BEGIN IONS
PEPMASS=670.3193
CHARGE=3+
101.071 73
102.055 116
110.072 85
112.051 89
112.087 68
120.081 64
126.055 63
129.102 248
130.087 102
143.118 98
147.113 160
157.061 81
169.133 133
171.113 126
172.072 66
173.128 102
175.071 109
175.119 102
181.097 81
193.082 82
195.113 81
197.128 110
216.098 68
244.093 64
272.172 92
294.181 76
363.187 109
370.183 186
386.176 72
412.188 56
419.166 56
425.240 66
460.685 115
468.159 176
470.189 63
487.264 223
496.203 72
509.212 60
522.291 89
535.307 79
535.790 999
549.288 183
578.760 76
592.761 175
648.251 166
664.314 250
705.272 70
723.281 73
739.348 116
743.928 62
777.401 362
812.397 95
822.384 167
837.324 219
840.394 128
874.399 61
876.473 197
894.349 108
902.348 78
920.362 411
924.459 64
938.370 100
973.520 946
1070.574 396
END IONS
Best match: unknown
Observed mass: 2007.936 Da

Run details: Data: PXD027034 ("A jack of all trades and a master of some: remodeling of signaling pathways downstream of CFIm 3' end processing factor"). Taxonomy: Homo sapiens. Measured on Q Exactive HF.